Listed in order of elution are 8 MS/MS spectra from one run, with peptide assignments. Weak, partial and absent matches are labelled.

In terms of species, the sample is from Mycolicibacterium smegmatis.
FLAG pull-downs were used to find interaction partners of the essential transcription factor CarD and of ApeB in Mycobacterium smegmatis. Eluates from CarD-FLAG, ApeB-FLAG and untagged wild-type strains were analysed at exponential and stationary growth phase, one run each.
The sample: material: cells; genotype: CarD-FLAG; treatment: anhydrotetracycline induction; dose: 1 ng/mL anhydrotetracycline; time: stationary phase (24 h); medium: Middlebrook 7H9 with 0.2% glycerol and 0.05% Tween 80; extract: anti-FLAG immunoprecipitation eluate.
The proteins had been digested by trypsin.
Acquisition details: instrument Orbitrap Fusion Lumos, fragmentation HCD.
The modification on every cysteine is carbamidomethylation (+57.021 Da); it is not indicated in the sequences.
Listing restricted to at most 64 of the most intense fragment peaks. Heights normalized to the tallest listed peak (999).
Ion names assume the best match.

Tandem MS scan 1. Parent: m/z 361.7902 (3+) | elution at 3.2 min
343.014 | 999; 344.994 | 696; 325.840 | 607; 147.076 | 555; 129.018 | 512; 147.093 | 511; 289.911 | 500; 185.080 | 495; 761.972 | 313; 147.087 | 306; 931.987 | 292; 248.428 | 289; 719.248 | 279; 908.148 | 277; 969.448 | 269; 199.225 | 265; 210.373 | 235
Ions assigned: no ion series assigned
Interpretation: none found

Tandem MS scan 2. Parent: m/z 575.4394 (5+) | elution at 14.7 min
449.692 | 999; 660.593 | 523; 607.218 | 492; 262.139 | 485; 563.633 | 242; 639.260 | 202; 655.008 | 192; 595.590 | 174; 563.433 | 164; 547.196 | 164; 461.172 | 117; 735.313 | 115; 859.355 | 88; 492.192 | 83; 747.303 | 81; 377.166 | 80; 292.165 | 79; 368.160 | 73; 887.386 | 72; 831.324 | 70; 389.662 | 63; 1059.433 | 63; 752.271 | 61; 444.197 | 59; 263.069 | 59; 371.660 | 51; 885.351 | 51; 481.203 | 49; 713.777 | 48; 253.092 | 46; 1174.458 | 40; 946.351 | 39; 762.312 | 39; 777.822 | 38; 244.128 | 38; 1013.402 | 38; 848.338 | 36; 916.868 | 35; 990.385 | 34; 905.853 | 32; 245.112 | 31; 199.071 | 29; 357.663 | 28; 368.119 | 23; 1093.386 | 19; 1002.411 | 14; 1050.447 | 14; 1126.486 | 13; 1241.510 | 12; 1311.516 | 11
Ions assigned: no ion series assigned
Interpretation: unidentified

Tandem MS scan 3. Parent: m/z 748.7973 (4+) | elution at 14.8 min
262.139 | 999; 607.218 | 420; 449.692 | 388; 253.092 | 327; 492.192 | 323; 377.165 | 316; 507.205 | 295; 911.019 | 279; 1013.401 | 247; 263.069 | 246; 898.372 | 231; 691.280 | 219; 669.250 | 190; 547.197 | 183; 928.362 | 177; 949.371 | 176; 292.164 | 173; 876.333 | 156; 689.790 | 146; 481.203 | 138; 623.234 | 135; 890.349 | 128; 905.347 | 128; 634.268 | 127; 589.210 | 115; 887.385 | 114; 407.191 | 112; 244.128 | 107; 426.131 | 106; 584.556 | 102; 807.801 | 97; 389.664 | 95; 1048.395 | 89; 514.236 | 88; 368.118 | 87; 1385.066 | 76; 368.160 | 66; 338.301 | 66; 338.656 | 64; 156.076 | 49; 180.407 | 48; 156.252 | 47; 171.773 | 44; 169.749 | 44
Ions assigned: no ion series assigned
Interpretation: not identified

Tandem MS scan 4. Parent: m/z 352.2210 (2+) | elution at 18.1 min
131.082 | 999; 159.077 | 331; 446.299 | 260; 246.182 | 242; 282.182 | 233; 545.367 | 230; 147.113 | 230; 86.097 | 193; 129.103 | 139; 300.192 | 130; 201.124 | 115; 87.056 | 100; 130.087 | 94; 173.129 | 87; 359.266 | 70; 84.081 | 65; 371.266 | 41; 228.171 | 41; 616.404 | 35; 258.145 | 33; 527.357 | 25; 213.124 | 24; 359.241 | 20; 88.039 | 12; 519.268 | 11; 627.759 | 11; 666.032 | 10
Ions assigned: [(147.113, "y1 +K"), (246.182, "y2 +V"), (359.266, "y3 +L"), (446.299, "y4 +S"), (545.367, "y5 +V"), (616.404, "y6 +A"), (159.077, "b2 +SA"), (258.145, "b3 +V"), (129.103, "y1-H2O"), (130.087, "y1-NH3"), (228.171, "y2-H2O"), (527.357, "y5-H2O"), (300.192, "y6-NH3 2+"), (131.082, "a2"), (173.129, "int SL-CO"), (201.124, "int SL"), (84.081, "immonium K-NH3"), (86.097, "immonium L/I")]
Interpretation: SAVSLVK
Conf.: 98%
Matched intensity: 88%

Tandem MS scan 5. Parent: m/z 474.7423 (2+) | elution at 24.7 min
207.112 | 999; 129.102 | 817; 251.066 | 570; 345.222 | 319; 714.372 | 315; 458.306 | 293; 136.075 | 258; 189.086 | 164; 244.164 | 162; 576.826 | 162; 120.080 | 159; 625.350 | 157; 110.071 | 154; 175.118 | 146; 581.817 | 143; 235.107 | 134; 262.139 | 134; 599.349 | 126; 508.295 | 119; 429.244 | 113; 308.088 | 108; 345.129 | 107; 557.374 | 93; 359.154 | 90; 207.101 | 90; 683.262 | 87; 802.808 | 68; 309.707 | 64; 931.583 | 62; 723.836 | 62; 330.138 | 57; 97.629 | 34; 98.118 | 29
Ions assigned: [(244.164, "y2 +PK"), (429.244, "y4 +GQ"), (599.349, "y6 +GL"), (714.372, "y7 +D"), (235.107, "b2 +SF"), (129.102, "y1-H2O"), (207.112, "a2"), (120.080, "immonium F")]
Interpretation: SFDGLGQPK
Conf.: 85%
Close rivals: anything else, probability 15%
Matched intensity: 44%

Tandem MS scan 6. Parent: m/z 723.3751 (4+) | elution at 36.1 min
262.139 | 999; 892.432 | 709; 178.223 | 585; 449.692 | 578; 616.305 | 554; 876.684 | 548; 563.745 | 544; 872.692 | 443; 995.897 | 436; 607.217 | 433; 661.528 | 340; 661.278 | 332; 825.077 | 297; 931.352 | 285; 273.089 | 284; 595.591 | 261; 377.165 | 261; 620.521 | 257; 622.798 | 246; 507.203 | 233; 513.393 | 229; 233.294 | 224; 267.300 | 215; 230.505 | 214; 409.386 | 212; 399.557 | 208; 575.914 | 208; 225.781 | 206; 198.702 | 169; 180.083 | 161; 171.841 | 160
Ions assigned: no ion series assigned
Interpretation: none found

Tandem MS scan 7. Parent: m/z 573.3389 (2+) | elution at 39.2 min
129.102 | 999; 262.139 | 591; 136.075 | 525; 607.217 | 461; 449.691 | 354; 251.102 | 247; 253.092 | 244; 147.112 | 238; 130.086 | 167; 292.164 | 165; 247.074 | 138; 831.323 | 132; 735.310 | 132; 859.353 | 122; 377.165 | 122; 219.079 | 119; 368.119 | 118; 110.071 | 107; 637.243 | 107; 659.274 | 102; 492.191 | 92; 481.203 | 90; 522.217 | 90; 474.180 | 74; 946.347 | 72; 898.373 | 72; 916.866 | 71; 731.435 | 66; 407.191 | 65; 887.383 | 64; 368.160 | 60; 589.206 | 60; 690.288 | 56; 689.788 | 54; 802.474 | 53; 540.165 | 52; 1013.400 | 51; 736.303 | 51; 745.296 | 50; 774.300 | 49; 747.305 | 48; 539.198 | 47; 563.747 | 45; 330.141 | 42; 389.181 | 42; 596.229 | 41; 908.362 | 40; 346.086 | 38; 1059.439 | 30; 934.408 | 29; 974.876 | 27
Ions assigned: no ion series assigned
Interpretation: unidentified

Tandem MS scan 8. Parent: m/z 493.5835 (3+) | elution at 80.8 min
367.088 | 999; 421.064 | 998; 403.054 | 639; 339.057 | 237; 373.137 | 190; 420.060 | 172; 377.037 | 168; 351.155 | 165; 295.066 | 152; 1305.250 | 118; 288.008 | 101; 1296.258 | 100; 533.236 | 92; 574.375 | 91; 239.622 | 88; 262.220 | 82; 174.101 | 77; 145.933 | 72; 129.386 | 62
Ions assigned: no ion series assigned
Interpretation: no reliable match